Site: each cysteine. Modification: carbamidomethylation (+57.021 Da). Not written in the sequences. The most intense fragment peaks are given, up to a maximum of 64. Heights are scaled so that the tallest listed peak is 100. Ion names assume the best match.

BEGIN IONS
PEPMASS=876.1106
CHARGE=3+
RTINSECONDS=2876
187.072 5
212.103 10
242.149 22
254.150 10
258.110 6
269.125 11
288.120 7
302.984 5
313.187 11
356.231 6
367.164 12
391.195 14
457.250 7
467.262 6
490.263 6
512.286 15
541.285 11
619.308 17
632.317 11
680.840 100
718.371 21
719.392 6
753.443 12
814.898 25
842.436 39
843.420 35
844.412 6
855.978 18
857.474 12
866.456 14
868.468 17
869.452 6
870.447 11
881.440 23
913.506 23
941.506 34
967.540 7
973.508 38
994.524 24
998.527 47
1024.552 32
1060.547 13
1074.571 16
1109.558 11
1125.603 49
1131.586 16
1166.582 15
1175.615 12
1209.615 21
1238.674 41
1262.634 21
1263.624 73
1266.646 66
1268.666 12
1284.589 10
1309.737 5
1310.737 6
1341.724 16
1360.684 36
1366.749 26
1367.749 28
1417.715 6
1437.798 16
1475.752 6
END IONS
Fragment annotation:
* 680.840 = y12 2+
* 1263.624 = y11
* 1266.646 = b14
* 998.527 = b10
* 842.436 = b8
* 1360.684 = y12
* 843.420 = y17 2+
* 941.506 = b9
* 814.898 = y16 2+
* 994.524 = y8
* 881.440 = y7
* 1209.615 = b13
* 718.371 = y6
* 619.308 = y5
* 1166.582 = y10
* 391.195 = y3
* 367.164 = internal-PPGD
* 632.317 = y11 2+
* 870.447 = precursor-NH3 3+
* 1109.558 = y9
* 269.125 = internal-GPGG
* 254.150 = internal-VGP
* 212.103 = internal-GPG
* 1417.715 = y13
* 490.263 = y4
* 187.072 = internal-GE
ID: IRLSGEGEVGPGGGPPGDLYVEVSER
Est. probability: 0.99
Modifications: none
Chemical formula: C113H180N32O40
Precursor error: +2.5 ppm
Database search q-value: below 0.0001
Protein match: Chaperone protein DnaJ (dnaJ, Q0RP77)
Protein positions: 230-255

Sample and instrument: Origin (species): Frankia alni ACN14a. Sample conditions: strain: ACN14a. The digesting enzyme was trypsin. The measurements were made on Q Exactive.